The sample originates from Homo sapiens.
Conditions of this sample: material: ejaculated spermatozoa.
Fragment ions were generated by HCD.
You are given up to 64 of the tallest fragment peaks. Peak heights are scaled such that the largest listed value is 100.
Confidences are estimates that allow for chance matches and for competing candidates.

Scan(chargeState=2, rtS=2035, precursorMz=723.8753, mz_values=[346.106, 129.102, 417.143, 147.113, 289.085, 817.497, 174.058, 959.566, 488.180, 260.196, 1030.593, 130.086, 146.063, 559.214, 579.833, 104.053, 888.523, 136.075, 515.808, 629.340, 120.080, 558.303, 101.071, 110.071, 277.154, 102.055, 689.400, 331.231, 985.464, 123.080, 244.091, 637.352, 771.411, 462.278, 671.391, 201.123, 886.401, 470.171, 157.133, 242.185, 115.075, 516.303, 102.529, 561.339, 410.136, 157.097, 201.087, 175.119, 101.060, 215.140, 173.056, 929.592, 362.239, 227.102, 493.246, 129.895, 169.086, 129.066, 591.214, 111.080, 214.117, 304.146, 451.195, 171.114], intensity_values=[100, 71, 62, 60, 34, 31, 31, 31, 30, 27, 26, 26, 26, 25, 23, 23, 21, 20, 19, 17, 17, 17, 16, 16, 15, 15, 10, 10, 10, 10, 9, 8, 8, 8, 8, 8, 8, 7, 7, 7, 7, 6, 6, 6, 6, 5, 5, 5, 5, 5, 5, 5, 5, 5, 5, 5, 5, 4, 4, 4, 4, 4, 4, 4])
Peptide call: (ac)-MDGAAAAKQVMALK
Confidence in the match: 99%
Competing matches: n/a
Modifications: acetylation on the N-terminus | Chemical formula: C61H107N17O19S2 | Theoretical neutral mass: 1445.7371 Da | Explained intensity: 76% | Protein: Outer dense fiber protein 2 (ODF2, Q5BJF6) | Species: Homo sapiens | Precursor neutral mass: 1445.736 Da | Order not shown by the fragments: none
Ion assignments:
imm(Q): 101.071
imm(M): 104.053
internal GA: 129.066
y1-H2O: 129.102
y1-NH3: 130.086
a1: 146.063
y1: 147.113
internal DG: 173.056
b1: 174.058
internal AAA: 214.117
y2-H2O: 242.185
internal DGA: 244.091
y2: 260.196
b2: 289.085
y3: 331.231
b3: 346.106
b4: 417.143
y4: 462.278
b5-H2O: 470.171
b5: 488.180
b10²⁺: 493.246
y10²⁺: 515.808
b6: 559.214
y5: 561.339
y12²⁺: 579.833
y13²⁺: 637.352
y6: 689.400
y7: 817.497
b9: 886.401
y8: 888.523
y9: 959.566
b10: 985.464
y10: 1030.593